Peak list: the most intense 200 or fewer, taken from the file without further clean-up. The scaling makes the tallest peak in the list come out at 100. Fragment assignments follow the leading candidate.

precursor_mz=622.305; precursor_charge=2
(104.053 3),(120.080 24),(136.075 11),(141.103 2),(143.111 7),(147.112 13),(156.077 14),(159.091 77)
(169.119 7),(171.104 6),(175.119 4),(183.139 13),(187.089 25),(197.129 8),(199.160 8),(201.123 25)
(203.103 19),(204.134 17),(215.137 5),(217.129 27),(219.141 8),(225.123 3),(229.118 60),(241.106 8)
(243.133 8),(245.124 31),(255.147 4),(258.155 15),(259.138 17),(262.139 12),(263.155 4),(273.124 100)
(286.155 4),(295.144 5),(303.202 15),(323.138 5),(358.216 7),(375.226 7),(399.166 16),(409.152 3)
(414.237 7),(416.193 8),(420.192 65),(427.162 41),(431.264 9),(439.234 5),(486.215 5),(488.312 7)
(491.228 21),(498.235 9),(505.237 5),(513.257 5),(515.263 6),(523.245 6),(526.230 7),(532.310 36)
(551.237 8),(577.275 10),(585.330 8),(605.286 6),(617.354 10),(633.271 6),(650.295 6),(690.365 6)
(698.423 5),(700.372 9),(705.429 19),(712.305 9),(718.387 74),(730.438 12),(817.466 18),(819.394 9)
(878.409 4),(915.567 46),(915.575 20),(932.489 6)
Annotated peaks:
m/z 147.112: y1+ +K
m/z 204.134: y2+ +G
m/z 303.202: y3+ +V
m/z 431.264: y4+ +Q
m/z 532.310: y5+ +T
m/z 718.387: y6+ +W
m/z 817.466: y7+ +V
m/z 427.162: b3+ +(pyro)-QEW
m/z 526.230: b4+ +V
m/z 712.305: b5+ +W
m/z 414.237: y4-NH3+
m/z 700.372: y6-H2O+
m/z 409.152: b3-H2O+
m/z 399.166: a3+
m/z 498.235: a4+
m/z 416.193: int(WTQ)
m/z 515.263: int(VWTQ)
m/z 159.091: imm W
Match: (pyro)-QEWVWTQVGK, probability 90%
Mods: cyclisation to pyroglutamate on the N-terminus; Calculated monoisotopic mass: 1242.6033 Da; Share of listed intensity explained: 32%; Bonds covered: 7 of 9; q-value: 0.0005; Observed mass: 1242.595 Da; Stretches of unproven order: Q1-W3

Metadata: The peptides result from digestion with trypsin.